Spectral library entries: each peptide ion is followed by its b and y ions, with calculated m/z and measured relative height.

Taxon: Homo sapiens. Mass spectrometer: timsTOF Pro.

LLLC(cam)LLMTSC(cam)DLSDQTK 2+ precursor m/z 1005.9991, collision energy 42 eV
m/z = 376.2191 | intensity = 348 | id = y3; m/z = 500.2901 | intensity = 151 | id = b4; m/z = 578.2780 | intensity = 151 | id = y5; m/z = 613.3742 | intensity = 484 | id = b5; m/z = 726.4583 | intensity = 575 | id = b6
m/z = 958.5464 | intensity = 726 | id = b8; m/z = 966.4197 | intensity = 833 | id = y8; m/z = 1045.5785 | intensity = 666 | id = b9; m/z = 1053.4517 | intensity = 469 | id = y9; m/z = 1154.4994 | intensity = 303 | id = y10
m/z = 1285.5399 | intensity = 741 | id = y11; m/z = 1398.6239 | intensity = 605 | id = y12; m/z = 1433.7201 | intensity = 999 | id = b12; m/z = 1671.7386 | intensity = 151 | id = y14

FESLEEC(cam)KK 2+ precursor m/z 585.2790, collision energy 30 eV
m/z = 277.1183 | intensity = 753 | id = b2; m/z = 364.1503 | intensity = 695 | id = b3; m/z = 435.2384 | intensity = 304 | id = y3; m/z = 564.2810 | intensity = 637 | id = y4; m/z = 693.3236 | intensity = 536 | id = y5
m/z = 806.4077 | intensity = 449 | id = y6; m/z = 893.4397 | intensity = 999 | id = y7; m/z = 1022.4823 | intensity = 130 | id = y8

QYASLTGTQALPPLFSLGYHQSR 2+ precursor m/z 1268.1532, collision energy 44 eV
m/z = 527.2685 | intensity = 999 | id = y4; m/z = 664.3301 | intensity = 476 | id = b6; m/z = 950.4578 | intensity = 904 | id = b9; m/z = 1134.5790 | intensity = 951 | id = b11; m/z = 1328.6844 | intensity = 856 | id = b13
m/z = 1401.7274 | intensity = 428 | id = y12; m/z = 1441.7686 | intensity = 809 | id = b14

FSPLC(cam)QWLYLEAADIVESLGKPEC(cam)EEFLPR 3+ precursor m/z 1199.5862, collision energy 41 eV
m/z = 733.3338 | intensity = 856 | id = b6; m/z = 1145.0570 | intensity = 178 | id = y20^2; m/z = 1201.5990 | intensity = 999 | id = y21^2; m/z = 1283.1307 | intensity = 910 | id = y22^2; m/z = 1432.7124 | intensity = 357 | id = y24^2
m/z = 1496.7417 | intensity = 731 | id = y25^2

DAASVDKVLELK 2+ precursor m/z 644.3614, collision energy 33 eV
m/z = 258.1085 | intensity = 426 | id = b3; m/z = 260.1969 | intensity = 462 | id = y2; m/z = 345.1405 | intensity = 462 | id = b4; m/z = 389.2395 | intensity = 999 | id = y3; m/z = 502.3235 | intensity = 712 | id = y4
m/z = 559.2358 | intensity = 278 | id = b6; m/z = 601.3920 | intensity = 518 | id = y5; m/z = 687.3308 | intensity = 481 | id = b7; m/z = 729.4869 | intensity = 342 | id = y6; m/z = 786.3992 | intensity = 176 | id = b8
m/z = 844.5139 | intensity = 953 | id = y7; m/z = 899.4833 | intensity = 379 | id = b9; m/z = 943.5823 | intensity = 92 | id = y8; m/z = 1028.5259 | intensity = 611 | id = b10; m/z = 1030.6143 | intensity = 666 | id = y9
m/z = 1101.6514 | intensity = 278 | id = y10; m/z = 1141.6100 | intensity = 92 | id = b11

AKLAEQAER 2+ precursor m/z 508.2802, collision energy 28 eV
m/z = 304.1616 | intensity = 204 | id = y2; m/z = 313.2234 | intensity = 332 | id = b3; m/z = 375.1987 | intensity = 122 | id = y3; m/z = 384.2605 | intensity = 134 | id = b4; m/z = 503.2572 | intensity = 268 | id = y4
m/z = 632.2998 | intensity = 180 | id = y5; m/z = 641.3617 | intensity = 82 | id = b6; m/z = 703.3369 | intensity = 999 | id = y6; m/z = 816.4210 | intensity = 356 | id = y7

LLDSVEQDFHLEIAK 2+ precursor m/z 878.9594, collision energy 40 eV
m/z = 331.2340 | intensity = 528 | id = y3; m/z = 342.2024 | intensity = 299 | id = b3; m/z = 429.2344 | intensity = 632 | id = b4; m/z = 460.2766 | intensity = 264 | id = y4; m/z = 528.3028 | intensity = 999 | id = b5
m/z = 573.3607 | intensity = 781 | id = y5; m/z = 657.3454 | intensity = 356 | id = b6; m/z = 710.4196 | intensity = 218 | id = y6; m/z = 785.4039 | intensity = 126 | id = b7; m/z = 857.4880 | intensity = 425 | id = y7
m/z = 972.5149 | intensity = 138 | id = y8; m/z = 1100.5735 | intensity = 333 | id = y9; m/z = 1184.5582 | intensity = 276 | id = b10; m/z = 1229.6161 | intensity = 494 | id = y10; m/z = 1297.6423 | intensity = 253 | id = b11
m/z = 1328.6844 | intensity = 413 | id = y11; m/z = 1415.7166 | intensity = 425 | id = y12; m/z = 1426.6849 | intensity = 115 | id = b12; m/z = 1530.7434 | intensity = 436 | id = y13; m/z = 1539.7689 | intensity = 253 | id = b13

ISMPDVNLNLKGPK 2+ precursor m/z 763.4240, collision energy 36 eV
m/z = 244.1656 | intensity = 927 | id = y2; m/z = 301.1870 | intensity = 811 | id = y3; m/z = 332.1638 | intensity = 739 | id = b3; m/z = 429.2820 | intensity = 941 | id = y4; m/z = 542.3661 | intensity = 637 | id = y5
m/z = 656.4090 | intensity = 999 | id = y6; m/z = 769.4930 | intensity = 709 | id = y7; m/z = 883.5359 | intensity = 652 | id = y8; m/z = 982.6044 | intensity = 449 | id = y9; m/z = 1097.5659 | intensity = 550 | id = b10
m/z = 1097.6313 | intensity = 579 | id = y10; m/z = 1194.6841 | intensity = 579 | id = y11; m/z = 1325.7246 | intensity = 290 | id = y12; m/z = 1412.7566 | intensity = 304 | id = y13

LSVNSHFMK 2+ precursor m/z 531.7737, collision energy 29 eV
m/z = 278.1533 | intensity = 482 | id = y2; m/z = 425.2217 | intensity = 672 | id = y3; m/z = 562.2806 | intensity = 999 | id = y4; m/z = 649.3126 | intensity = 689 | id = y5; m/z = 763.3556 | intensity = 612 | id = y6
m/z = 785.3940 | intensity = 637 | id = b7; m/z = 862.4240 | intensity = 594 | id = y7; m/z = 916.4346 | intensity = 190 | id = b8; m/z = 949.4560 | intensity = 603 | id = y8

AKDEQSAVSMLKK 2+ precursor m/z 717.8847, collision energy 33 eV
m/z = 519.3323 | intensity = 793 | id = y4; m/z = 606.3643 | intensity = 476 | id = y5; m/z = 730.3366 | intensity = 539 | id = b7; m/z = 776.4698 | intensity = 174 | id = y7; m/z = 863.5019 | intensity = 999 | id = y8
m/z = 1120.6030 | intensity = 840 | id = y10; m/z = 1235.6300 | intensity = 396 | id = y11

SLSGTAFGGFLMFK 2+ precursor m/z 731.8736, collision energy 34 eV
m/z = 288.1554 | intensity = 856 | id = b3; m/z = 294.1812 | intensity = 956 | id = y2; m/z = 425.2217 | intensity = 714 | id = y3; m/z = 446.2245 | intensity = 599 | id = b5; m/z = 517.2617 | intensity = 157 | id = b6
m/z = 538.3058 | intensity = 999 | id = y4; m/z = 799.4171 | intensity = 514 | id = y7; m/z = 925.4414 | intensity = 899 | id = b10; m/z = 946.4855 | intensity = 585 | id = y8; m/z = 1017.5226 | intensity = 300 | id = y9
m/z = 1118.5703 | intensity = 371 | id = y10; m/z = 1175.5918 | intensity = 642 | id = y11; m/z = 1262.6238 | intensity = 143 | id = y12

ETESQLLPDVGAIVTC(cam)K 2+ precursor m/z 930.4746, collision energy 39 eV
m/z = 408.1911 | intensity = 636 | id = y3; m/z = 575.2308 | intensity = 999 | id = b5; m/z = 620.3436 | intensity = 164 | id = y5; m/z = 688.3148 | intensity = 182 | id = b6; m/z = 748.4022 | intensity = 854 | id = y7
m/z = 801.3989 | intensity = 363 | id = b7; m/z = 1059.5503 | intensity = 926 | id = y10; m/z = 1172.6344 | intensity = 726 | id = y11; m/z = 1285.7184 | intensity = 799 | id = y12; m/z = 1353.6897 | intensity = 164 | id = b13

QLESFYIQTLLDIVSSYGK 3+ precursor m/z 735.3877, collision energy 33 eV
m/z = 371.1925 | intensity = 850 | id = b3; m/z = 605.2930 | intensity = 744 | id = b5; m/z = 640.3301 | intensity = 999 | id = y6; m/z = 868.4411 | intensity = 892 | id = y8; m/z = 981.5251 | intensity = 489 | id = y9
m/z = 1038.5486 | intensity = 977 | id = y18^2; m/z = 1094.6093 | intensity = 723 | id = y10; m/z = 1195.6569 | intensity = 531 | id = y11; m/z = 1436.7996 | intensity = 446 | id = y13